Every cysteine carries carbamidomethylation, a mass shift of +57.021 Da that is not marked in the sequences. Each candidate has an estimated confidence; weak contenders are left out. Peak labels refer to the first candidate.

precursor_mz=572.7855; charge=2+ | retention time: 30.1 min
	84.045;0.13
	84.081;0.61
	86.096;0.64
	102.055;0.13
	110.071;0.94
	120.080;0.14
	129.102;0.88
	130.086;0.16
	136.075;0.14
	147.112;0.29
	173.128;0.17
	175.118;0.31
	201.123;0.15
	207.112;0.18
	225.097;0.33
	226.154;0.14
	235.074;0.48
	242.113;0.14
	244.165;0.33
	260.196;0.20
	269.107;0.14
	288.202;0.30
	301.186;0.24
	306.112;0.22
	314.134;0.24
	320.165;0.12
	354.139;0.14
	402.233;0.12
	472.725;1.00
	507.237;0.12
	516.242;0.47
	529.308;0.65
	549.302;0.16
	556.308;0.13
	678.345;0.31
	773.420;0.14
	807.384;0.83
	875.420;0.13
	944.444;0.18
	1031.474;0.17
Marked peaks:
84.045 → immonium E-H2O
84.081 → immonium K-NH3
86.096 → immonium L/I
102.055 → immonium E
110.071 → immonium H
120.080 → immonium F
129.102 → y1-H2O
130.086 → y1-NH3
147.112 → y1
173.128 → a2
201.123 → b2
225.097 → int(SH)
226.154 → y2-H2O
244.165 → y2
301.186 → y3
354.139 → int(SHE)
402.233 → y4
472.725 → y8++
507.237 → y9-H2O++
516.242 → y9++
549.302 → y5
678.345 → y6
807.384 → y7
944.444 → y8
1031.474 → y9
Proposed peptide: ISHEEFTGPK, 0.99
Mods: none
Formula: C51H77N13O17
Mass error: +0.4 ppm
Share of listed intensity explained: 71%
Bonds covered: 9 of 9
Taxon: Mytilus edulis

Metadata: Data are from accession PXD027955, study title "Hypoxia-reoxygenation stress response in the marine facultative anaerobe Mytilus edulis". Sample from Mytilus edulis. Recorded for this sample: material: digestive gland mitochondria; extract: phosphoprotein enrichment; treatment: normoxic control. The peptides come from proteins digested with trypsin. The peptides were measured on Q Exactive.